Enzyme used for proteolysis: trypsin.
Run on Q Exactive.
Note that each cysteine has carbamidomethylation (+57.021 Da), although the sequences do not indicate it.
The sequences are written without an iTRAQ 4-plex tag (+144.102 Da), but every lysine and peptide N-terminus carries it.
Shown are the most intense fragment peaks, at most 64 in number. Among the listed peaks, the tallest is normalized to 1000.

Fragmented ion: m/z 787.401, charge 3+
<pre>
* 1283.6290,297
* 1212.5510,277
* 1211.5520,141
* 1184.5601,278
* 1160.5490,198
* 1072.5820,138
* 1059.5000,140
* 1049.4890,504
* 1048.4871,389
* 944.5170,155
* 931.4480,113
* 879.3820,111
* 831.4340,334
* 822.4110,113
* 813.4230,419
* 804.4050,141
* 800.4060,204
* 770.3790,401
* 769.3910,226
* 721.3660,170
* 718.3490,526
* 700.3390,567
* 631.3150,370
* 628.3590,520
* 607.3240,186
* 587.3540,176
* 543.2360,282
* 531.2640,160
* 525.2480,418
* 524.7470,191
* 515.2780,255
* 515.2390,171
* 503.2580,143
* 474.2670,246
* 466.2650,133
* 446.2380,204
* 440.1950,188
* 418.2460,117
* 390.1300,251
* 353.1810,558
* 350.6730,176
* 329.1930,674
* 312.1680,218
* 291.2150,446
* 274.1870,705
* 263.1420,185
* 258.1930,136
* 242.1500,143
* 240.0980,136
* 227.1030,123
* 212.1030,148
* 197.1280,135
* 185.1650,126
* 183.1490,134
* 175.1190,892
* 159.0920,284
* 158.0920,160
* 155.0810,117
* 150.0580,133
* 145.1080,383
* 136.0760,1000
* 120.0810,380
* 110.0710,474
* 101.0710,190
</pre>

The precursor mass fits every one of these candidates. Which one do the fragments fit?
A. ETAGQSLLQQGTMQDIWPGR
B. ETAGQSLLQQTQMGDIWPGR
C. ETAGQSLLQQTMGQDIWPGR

Select B (ETAGQSLLQQTQMGDIWPGR).

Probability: 99%
Assignments: 101.07 immonium Q | 145.11 intact tag | 158.09 y1-NH3+ | 159.09 immonium W | 175.12 y1+ | 312.17 y3-NH3+ | 329.19 y3+ | 418.25 a3+ | 446.24 b3+ | 503.26 b4+ | 515.28 y4+ | 628.36 y5+ | 631.32 b5+ | 700.34 b6-H2O+ | 718.35 b6+ | 800.41 y7+ | 813.42 b7-H2O+ | 831.43 b7+ | 931.45 y8+ | 944.52 b8+ | 1059.50 y9+ | 1072.58 b9+ | 1160.55 y10+